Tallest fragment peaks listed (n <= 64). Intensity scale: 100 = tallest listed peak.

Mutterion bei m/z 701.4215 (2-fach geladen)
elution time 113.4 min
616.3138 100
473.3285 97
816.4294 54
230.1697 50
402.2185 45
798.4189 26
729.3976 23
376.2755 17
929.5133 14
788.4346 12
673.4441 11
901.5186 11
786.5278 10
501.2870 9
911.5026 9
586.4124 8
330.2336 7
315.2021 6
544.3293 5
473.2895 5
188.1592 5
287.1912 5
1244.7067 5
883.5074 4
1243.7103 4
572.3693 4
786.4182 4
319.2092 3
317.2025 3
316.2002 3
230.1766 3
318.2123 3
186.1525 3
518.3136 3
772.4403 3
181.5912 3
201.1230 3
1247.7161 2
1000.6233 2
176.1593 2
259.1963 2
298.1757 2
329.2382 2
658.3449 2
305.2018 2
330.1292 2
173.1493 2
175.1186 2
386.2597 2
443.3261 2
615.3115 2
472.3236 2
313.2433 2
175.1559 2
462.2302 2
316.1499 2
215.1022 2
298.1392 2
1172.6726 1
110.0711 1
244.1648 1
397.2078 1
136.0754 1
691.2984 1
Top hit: [TMT6plex]-GDVDISLPK[TMT6plex], 50% or [TMT6plex]-GDVDLSLPK[TMT6plex], 50%
Leucine and isoleucine cannot be told apart here.
Interpreted peaks (best match):
201.12 internal IS
215.10 internal DV
230.17 tag ion
259.20 a1
287.19 b1
298.14 internal DIS-H2O
298.18 internal SLP
316.15 internal DIS
330.13 internal DVD
376.28 y1
402.22 b2
473.29 a3
473.33 y2
501.29 b3
586.41 y3
616.31 b4
673.44 y4
729.40 b5
786.53 y5
788.43 a6
798.42 b6-H2O
816.43 b6
901.52 a7
911.50 b7-H2O
929.51 b7
1000.62 y7

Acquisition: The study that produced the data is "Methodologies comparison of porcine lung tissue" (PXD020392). The sample is from Sus scrofa domesticus. Conditions of this sample: material: lung tissue; tmt mix: control and hydrogen sulfide inhalation lung samples; fraction: fraction 4. Proteins were proteolysed with trypsin. The mass spectrometer used was Orbitrap Fusion Lumos, with HCD as the fragmentation method.